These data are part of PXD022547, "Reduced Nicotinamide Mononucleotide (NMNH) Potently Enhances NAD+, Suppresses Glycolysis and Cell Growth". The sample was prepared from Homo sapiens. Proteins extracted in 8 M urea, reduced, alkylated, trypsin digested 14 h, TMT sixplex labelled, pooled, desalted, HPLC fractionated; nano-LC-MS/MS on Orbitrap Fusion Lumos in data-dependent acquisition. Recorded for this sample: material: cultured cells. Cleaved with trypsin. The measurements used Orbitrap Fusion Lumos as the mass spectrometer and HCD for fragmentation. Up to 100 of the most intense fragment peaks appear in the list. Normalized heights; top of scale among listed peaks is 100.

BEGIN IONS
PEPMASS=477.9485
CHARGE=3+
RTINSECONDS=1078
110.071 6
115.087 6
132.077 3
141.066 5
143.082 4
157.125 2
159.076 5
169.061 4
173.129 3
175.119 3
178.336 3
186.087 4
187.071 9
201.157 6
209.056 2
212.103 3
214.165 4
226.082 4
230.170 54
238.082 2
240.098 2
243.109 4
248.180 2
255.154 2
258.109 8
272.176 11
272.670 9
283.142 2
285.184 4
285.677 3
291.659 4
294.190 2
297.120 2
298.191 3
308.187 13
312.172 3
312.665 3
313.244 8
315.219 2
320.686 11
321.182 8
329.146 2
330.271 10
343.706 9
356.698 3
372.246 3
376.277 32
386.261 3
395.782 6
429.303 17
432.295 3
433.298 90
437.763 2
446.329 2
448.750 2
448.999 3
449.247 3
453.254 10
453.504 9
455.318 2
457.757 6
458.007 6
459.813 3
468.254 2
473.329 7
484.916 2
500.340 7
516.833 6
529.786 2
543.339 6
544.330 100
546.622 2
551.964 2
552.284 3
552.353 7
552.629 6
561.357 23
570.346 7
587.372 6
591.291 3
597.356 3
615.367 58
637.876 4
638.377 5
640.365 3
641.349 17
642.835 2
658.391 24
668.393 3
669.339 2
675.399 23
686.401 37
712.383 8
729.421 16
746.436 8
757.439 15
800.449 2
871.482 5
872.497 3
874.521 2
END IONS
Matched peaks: 544.33 -> b3+, 433.30 -> y2+, 615.37 -> b4+, 230.17 -> intact tag, 686.40 -> b5+, 376.28 -> y1+, 561.36 -> y3+, 675.40 -> y4+, 429.30 -> b2+, 757.44 -> b6+, 308.19 -> b4++, 330.27 -> a1+, 343.71 -> b5++, 272.67 -> b3++, 187.07 -> internal-AD, 258.11 -> internal-ADA, 746.44 -> y5+, 115.09 -> internal-AA-CO, 587.37 -> a4+, 871.48 -> b7+, 159.08 -> internal-AD-CO, 186.09 -> internal-AN, 243.11 -> internal-NQ, 143.08 -> internal-AA, 597.36 -> b4-H2O+, 668.39 -> b5-H2O+, 800.45 -> y6-NH3+, 329.15 -> internal-ADAA
Candidate: K(+229.16)ADAAANQGK(+229.16)
Est. probability: 0.95
Modified residues: a TMT 6/10/11-plex tag on K1 and a TMT 6/10/11-plex tag on K10
Elemental formula: C55[13C]8H108N16[15N]2O19
Monoisotopic mass: 1430.8247 Da
Bond coverage: 8 of 9
Protein: Ribosome-binding protein 1 (RRBP1, Q9P2E9)
Taxon: Homo sapiens
Residues whose order the peaks leave open: K1-A2